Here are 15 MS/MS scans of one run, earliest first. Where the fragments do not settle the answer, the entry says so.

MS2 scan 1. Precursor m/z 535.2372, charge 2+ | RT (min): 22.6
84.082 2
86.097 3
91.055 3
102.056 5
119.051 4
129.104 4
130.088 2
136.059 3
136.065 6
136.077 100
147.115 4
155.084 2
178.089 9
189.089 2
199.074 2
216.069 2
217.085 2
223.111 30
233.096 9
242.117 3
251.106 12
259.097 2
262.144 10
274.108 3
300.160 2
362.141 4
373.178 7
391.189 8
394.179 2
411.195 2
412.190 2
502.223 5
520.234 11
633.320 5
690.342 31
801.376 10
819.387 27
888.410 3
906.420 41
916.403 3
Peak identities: Imm-K-NH3 at 84.08 | Imm-L/I at 86.10 | Imm-E at 102.06 | y(1)-H2O at 129.10 | y(1)-NH3 at 130.09 | Imm-Y at 136.08 | y(1) at 147.12 | int(SE-CO) at 189.09 | int(SE-H2O) at 199.07 | int(SE) at 217.09 | a(2) at 223.11 | b(2)-H2O at 233.10 | b(2) at 251.11 | int(EE) at 259.10 | y(2) at 262.14 | int(SEG) at 274.11 | int(EGL) at 300.16 | b(3)-H2O at 362.14 | y(3)-H2O at 373.18 | y(3) at 391.19 | y(4)-H2O at 502.22 | y(4) at 520.23 | y(5) at 633.32 | y(6) at 690.34 | y(7)-H2O at 801.38 | y(7) at 819.39 | y(8)-H2O at 888.41 | y(8) at 906.42
Putative peptide: YSEGLEEDK
Posterior probability: 0.99
Next best: nothing close
Modified residues: none
Order not shown by the fragments: none

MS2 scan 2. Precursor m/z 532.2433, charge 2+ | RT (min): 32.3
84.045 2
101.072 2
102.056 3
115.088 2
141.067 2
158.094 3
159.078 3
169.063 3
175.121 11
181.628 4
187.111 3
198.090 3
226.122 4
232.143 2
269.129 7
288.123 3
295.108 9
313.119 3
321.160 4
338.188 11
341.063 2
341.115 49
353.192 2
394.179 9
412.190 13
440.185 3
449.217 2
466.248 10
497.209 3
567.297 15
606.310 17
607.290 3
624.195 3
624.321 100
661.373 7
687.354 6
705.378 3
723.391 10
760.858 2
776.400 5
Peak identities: a(1) at 84.05 | Imm-Q at 101.07 | a(2) at 141.07 | y(1)-NH3 at 158.09 | int(GT) at 159.08 | b(2) at 169.06 | y(1) at 175.12 | a(3) at 198.09 | a(4) at 313.12 | y(2)-NH3 at 321.16 | y(2) at 338.19 | b(4) at 341.12 | y(6)-H2O++ at 353.19 | a(5) at 412.19 | b(5) at 440.19 | y(3)-NH3 at 449.22 | y(3) at 466.25 | b(6) at 497.21 | y(4) at 567.30 | y(5)-H2O at 606.31 | y(5)-NH3 at 607.29 | y(5) at 624.32 | y(6)-H2O at 705.38 | y(6) at 723.39
Putative peptide: (-17.03)-QGGDVGTQYR
Posterior probability: 0.99
Next best: nothing close
Modified residues: cyclisation to pyroglutamate on the N-terminus
Order not shown by the fragments: Q1-G2, G3-D4

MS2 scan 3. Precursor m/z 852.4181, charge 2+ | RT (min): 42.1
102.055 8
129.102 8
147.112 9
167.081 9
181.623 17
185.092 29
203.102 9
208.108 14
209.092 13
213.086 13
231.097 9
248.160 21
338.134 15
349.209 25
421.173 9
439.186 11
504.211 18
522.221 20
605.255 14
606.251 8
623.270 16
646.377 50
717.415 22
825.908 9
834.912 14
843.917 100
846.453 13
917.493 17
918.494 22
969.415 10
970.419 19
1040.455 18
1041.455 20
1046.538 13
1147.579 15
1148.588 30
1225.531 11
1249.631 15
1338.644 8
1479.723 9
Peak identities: Imm-E at 102.06 | y(1)-H2O at 129.10 | y(1) at 147.11 | int(PS-H2O) at 167.08 | int(PS) at 185.09 | int(TT) at 203.10 | b(2)-H2O at 208.11 | b(2)-NH3 at 209.09 | int(ET-H2O) at 213.09 | int(ET) at 231.10 | y(2) at 248.16 | b(3)-NH3 at 338.13 | y(3) at 349.21 | b(4)-NH3 at 439.19 | y(6) at 646.38 | y(7) at 717.42 | y(8) at 846.45 | y(9) at 917.49 | b(9)-H2O at 969.42 | b(10)-H2O at 1040.46 | b(10)-H2O M+1 at 1041.46 | y(10) at 1046.54 | y(11) at 1147.58 | b(12)-NH3 at 1225.53
Putative peptide: QPETTTEAEAPSLTTK
Posterior probability: 0.99
Next best: nothing close
Modified residues: none
Order not shown by the fragments: Q1-T5, P11-L13

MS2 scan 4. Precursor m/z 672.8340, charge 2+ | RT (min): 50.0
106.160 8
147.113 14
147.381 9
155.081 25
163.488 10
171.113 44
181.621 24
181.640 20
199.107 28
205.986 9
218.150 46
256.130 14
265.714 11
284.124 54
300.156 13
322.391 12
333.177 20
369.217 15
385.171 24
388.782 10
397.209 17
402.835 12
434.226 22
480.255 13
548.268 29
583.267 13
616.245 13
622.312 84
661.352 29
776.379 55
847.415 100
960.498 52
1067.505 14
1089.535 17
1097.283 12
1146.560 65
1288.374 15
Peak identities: y(1) at 147.11 | int(PG) at 155.08 | a(2) at 171.11 | b(2) at 199.11 | y(2) at 218.15 | b(3) at 256.13 | int(PGE) at 284.12 | int(GEL) at 300.16 | y(3) at 333.18 | b(4) at 385.17 | int(PGEL) at 397.21 | y(4) at 434.23 | y(5) at 548.27 | y(12)++ at 622.31 | y(6) at 661.35 | y(7) at 776.38 | y(8) at 847.42 | y(9) at 960.50 | y(10) at 1089.54 | y(11) at 1146.56
Putative peptide: TPGELADLNTDAK
Posterior probability: 0.99
Next best: nothing close
Modified residues: none
Order not shown by the fragments: none

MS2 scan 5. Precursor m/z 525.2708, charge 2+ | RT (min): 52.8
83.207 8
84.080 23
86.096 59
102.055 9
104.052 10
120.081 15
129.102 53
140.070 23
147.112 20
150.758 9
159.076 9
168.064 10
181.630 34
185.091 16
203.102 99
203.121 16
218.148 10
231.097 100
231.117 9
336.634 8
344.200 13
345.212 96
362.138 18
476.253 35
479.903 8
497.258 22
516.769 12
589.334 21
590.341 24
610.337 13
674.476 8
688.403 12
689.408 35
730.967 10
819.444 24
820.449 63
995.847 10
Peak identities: Imm-K-NH3 at 84.08 | Imm-L/I at 86.10 | Imm-E at 102.06 | Imm-M at 104.05 | y(1)-H2O at 129.10 | y(1) at 147.11 | a(2) at 203.10 | int(MV-CO) at 203.12 | b(2) at 231.10 | int(MV) at 231.12 | int(MVI) at 344.20 | y(3) at 345.21 | b(3) at 362.14 | y(4) at 476.25 | y(5) at 589.33 | y(6) at 688.40 | y(7) at 819.44
Putative peptide: TEMVIMPTK
Posterior probability: 0.99
Next best: nothing close
Modified residues: none
Order not shown by the fragments: T1-E2, P7-T8

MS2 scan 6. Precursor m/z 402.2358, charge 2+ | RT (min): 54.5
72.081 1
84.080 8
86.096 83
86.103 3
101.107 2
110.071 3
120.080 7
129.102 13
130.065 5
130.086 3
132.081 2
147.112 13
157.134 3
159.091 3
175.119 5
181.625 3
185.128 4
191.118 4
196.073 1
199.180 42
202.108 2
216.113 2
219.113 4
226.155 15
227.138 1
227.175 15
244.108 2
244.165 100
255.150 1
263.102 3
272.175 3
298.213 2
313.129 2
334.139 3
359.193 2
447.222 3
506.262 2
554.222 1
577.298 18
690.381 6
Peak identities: Imm-K-NH3 at 84.08 | Imm-L/I at 86.10 | Imm-K at 101.11 | Imm-F at 120.08 | y(1)-H2O at 129.10 | y(1)-NH3 at 130.09 | y(1) at 147.11 | int(LA-CO) at 157.13 | int(LA) at 185.13 | int(AF-CO) at 191.12 | a(2) at 199.18 | int(AF) at 219.11 | y(2)-H2O at 226.16 | y(2)-NH3 at 227.14 | b(2) at 227.18 | y(2) at 244.17 | int(FD) at 263.10 | b(3) at 298.21 | int(AFD) at 334.14 | y(3) at 359.19 | int(LAFD) at 447.22 | y(4) at 506.26 | y(5) at 577.30 | y(6) at 690.38
Putative peptide: LLAFDPK
Posterior probability: 0.50
Next best: LIAFDPK [0.50]

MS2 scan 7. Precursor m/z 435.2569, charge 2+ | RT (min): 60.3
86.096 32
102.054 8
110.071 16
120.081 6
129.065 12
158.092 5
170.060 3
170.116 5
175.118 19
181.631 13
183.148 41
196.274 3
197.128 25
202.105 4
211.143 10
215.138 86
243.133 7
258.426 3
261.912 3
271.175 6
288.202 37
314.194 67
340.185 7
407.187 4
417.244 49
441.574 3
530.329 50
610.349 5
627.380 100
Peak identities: Imm-L/I at 86.10 | a(1) at 102.05 | y(1)-NH3 at 158.09 | y(1) at 175.12 | int(IP-CO) at 183.15 | int(IP) at 211.14 | a(2) at 215.14 | b(2) at 243.13 | y(2)-NH3 at 271.18 | y(2) at 288.20 | y(5)++ at 314.19 | b(3) at 340.19 | y(3) at 417.24 | y(4) at 530.33 | y(5)-NH3 at 610.35 | y(5) at 627.38
Putative peptide: EIPIELR
Posterior probability: 0.95
Next best: nothing close
Modified residues: none
Order not shown by the fragments: E1-I2

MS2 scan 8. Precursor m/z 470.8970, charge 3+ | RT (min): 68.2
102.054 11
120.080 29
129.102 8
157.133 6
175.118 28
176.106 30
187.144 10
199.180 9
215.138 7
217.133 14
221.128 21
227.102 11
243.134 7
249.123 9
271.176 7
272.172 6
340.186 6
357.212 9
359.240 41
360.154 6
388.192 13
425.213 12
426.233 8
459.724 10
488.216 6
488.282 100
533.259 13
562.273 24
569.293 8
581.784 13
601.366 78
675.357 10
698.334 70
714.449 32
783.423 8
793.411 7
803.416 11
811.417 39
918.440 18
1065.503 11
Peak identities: Imm-F at 120.08 | y(1) at 175.12 | a(2) at 221.13 | b(2) at 249.12 | int(PFD) at 360.15 | y(9)+++ at 388.19 | y(3) at 425.21 | y(7)++ at 459.72 | int(PFDQ) at 488.22 | y(8)++ at 533.26 | y(4) at 562.27 | y(9)++ at 581.78 | y(5) at 675.36 | y(6) at 803.42 | y(7) at 918.44 | y(8) at 1065.50
Putative peptide: FTPFDQIHSYR
Posterior probability: 0.99
Next best: nothing close
Modified residues: none
Order not shown by the fragments: F1-T2, S9-Y10
Probably mixed in: KVEDPELLEAIR [z=3] - b(3) at 357.21 | y(3) at 359.24 | y(4) at 488.28 | b(5) at 569.29 | y(5) at 601.37 | b(6) at 698.33 | y(6) at 714.45 | b(7) at 811.42

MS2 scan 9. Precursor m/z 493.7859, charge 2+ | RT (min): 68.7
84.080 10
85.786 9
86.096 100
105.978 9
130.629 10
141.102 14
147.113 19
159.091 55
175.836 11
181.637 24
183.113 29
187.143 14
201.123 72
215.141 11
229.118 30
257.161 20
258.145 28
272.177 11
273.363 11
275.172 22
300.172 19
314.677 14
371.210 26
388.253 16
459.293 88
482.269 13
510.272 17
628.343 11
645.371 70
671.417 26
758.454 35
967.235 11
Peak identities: Imm-K-NH3 at 84.08 | Imm-L/I at 86.10 | y(1) at 147.11 | Imm-W at 159.09 | a(2) at 201.12 | b(2) at 229.12 | y(2)-H2O at 257.16 | y(2)-NH3 at 258.15 | int(LW-CO) at 272.18 | y(2) at 275.17 | int(LW) at 300.17 | y(5)-NH3++ at 314.68 | int(LWA) at 371.21 | y(3) at 388.25 | y(4) at 459.29 | b(4)-H2O at 510.27 | y(5)-NH3 at 628.34 | y(5) at 645.37 | y(6) at 758.45
Putative peptide: EVLWAIQK
Posterior probability: 0.99
Next best: nothing close
Modified residues: none
Order not shown by the fragments: E1-V2

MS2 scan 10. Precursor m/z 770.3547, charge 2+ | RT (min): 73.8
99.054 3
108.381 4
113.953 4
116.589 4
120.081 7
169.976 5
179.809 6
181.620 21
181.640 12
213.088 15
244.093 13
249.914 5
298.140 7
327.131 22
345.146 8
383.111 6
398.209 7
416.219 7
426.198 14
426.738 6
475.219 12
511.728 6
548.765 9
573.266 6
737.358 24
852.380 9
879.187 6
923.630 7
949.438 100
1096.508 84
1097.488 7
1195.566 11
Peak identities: Imm-F at 120.08 | int(PD) at 213.09 | b(3) at 244.09 | b(4)-H2O at 327.13 | b(4) at 345.15 | b(5)-H2O at 426.20 | y(8)++ at 475.22 | y(9)++ at 548.77 | b(6)-H2O at 573.27 | y(6) at 737.36 | y(7) at 852.38 | y(8) at 949.44 | y(9) at 1096.51 | y(10) at 1195.57
Putative peptide: GGETVFPDAQEFSR
Posterior probability: 0.90
Next best: nothing close
Modified residues: none
Order not shown by the fragments: G1-E3, A9-R14

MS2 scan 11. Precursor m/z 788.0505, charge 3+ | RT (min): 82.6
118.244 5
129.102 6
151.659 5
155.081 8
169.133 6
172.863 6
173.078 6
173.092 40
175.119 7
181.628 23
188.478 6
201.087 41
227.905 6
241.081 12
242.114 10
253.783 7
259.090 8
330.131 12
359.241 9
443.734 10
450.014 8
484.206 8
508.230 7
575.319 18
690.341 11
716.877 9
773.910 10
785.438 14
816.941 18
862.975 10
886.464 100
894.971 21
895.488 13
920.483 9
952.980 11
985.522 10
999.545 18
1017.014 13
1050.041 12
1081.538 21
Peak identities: a(2) at 173.09 | y(1) at 175.12 | b(2) at 201.09 | b(3) at 330.13 | y(3) at 359.24 | y(8)++ at 443.73 | y(5) at 575.32 | y(6) at 690.34 | y(13)++ at 716.88 | y(15)++ at 816.94 | y(8) at 886.46 | y(17)++ at 894.97 | y(9) at 999.55 | y(19)++ at 1017.01 | y(20)++ at 1081.54
Putative peptide: AEEEDGVSLGTM(+15.99)KLPVDTDLAR
Posterior probability: 0.99
Next best: nothing close
Modified residues: oxidation on M12
Order not shown by the fragments: A1-E2, E4-D5, G6-V7, S8-L9, G10-K13, P15-V16, T18-D19, L20-A21

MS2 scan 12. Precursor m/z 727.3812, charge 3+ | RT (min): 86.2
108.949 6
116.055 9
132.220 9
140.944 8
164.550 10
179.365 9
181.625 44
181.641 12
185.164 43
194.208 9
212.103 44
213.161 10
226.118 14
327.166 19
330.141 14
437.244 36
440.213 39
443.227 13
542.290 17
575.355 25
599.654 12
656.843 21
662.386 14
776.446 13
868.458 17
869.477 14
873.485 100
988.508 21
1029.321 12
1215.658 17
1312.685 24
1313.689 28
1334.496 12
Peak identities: a(2) at 185.16 | int(NP) at 212.10 | b(2) at 213.16 | int(PQ) at 226.12 | int(PQT) at 327.17 | int(SQN) at 330.14 | y(8)++ at 437.24 | int(PNLD) at 440.21 | b(5) at 542.29 | y(5) at 575.36 | y(12)++ at 656.84 | y(6) at 662.39 | y(7) at 776.45 | b(8) at 868.46 | y(8) at 873.49 | y(9) at 988.51 | y(11) at 1215.66 | y(12) at 1312.69 | y(12) M+1 at 1313.69
Putative peptide: LVSQNPQTPNLDPNSPAFLK
Posterior probability: 0.90
Next best: nothing close
Modified residues: none
Order not shown by the fragments: L1-V2, S3-N5, P6-T8, N10-L11, P16-K20

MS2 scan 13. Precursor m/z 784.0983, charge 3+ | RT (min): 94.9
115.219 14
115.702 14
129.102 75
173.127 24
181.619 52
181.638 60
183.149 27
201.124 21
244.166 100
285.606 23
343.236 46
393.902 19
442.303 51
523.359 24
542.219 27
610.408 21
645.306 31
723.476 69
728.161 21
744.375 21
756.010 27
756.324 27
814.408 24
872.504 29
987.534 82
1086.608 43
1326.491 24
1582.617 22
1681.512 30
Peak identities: y(1)-H2O at 129.10 | a(2) at 173.13 | b(2) at 201.12 | y(2) at 244.17 | y(3) at 343.24 | b(4) at 442.30 | int(PNSNE) at 542.22 | b(7) at 723.48 | y(15)++ at 814.41 | y(8) at 872.50 | y(9) at 987.53 | y(10) at 1086.61
Putative peptide: SLKLPIAPNSNEVDTESLVVPK
Posterior probability: 0.90
Next best: nothing close
Modified residues: none
Order not shown by the fragments: S1-L2, K3-L4, P5-A7, P8-E12, T15-V19, P21-K22

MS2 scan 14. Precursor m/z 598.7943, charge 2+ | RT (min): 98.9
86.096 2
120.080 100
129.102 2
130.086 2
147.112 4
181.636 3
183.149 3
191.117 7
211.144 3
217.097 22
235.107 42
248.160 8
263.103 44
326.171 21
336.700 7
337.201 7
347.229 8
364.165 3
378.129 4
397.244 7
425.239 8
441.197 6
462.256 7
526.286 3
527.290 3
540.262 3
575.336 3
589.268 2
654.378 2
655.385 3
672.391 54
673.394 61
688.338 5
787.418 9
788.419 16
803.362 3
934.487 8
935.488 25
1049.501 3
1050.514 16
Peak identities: Imm-L/I at 86.10 | Imm-F at 120.08 | y(1)-H2O at 129.10 | y(1)-NH3 at 130.09 | y(1) at 147.11 | int(PL-CO) at 183.15 | int(PL) at 211.14 | a(2) at 235.11 | y(2) at 248.16 | b(2) at 263.10 | int(DPL) at 326.17 | y(6)++ at 336.70 | y(3) at 347.23 | int(DFD) at 378.13 | int(PLDV) at 425.24 | int(DPLD) at 441.20 | y(4) at 462.26 | int(PLDVT) at 526.29 | y(5) at 575.34 | y(6)-H2O at 654.38 | y(6) at 672.39 | y(7) at 787.42 | y(8) at 934.49
Putative peptide: FDFDPLDVTK
Posterior probability: 0.99
Next best: nothing close
Modified residues: none
Order not shown by the fragments: F1-D2

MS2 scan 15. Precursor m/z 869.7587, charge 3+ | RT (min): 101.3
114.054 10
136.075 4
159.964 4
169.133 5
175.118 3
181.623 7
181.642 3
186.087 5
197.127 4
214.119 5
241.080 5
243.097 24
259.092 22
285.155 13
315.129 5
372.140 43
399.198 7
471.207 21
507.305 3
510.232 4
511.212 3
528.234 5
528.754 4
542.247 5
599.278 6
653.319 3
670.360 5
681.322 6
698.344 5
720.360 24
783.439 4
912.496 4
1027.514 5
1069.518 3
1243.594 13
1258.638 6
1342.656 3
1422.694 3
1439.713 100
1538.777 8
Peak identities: b(1) at 114.05 | Imm-Y at 136.08 | int(VP-CO) at 169.13 | y(1) at 175.12 | int(NA) at 186.09 | int(VP) at 197.13 | int(NV) at 214.12 | int(EE-H2O) at 241.08 | b(2) at 243.10 | int(EE) at 259.09 | int(VNA) at 285.16 | int(AEN) at 315.13 | b(3) at 372.14 | int(NVNA) at 399.20 | b(4) at 471.21 | y(4) at 507.31 | b(5) at 542.25 | y(5) at 670.36 | y(12)++ at 720.36 | y(6) at 783.44 | y(7) at 912.50 | y(8) at 1027.51 | y(10) at 1243.59 | y(11) at 1342.66 | y(12)-NH3 at 1422.69 | y(12) at 1439.71 | y(13) at 1538.78
Putative peptide: (+42.01)-AEEVAENVNAVPVSEDELYGFKR
Posterior probability: 0.99
Next best: nothing close
Modified residues: acetylation on the N-terminus
Order not shown by the fragments: E6-A10, S14-E15, G20-K22

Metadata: Source species: Arabidopsis thaliana. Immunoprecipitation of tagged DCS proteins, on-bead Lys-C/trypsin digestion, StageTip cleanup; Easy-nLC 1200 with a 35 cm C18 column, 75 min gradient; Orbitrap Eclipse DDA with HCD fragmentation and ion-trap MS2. Protease for the digest: trypsin. Fragmentation was done with HCD.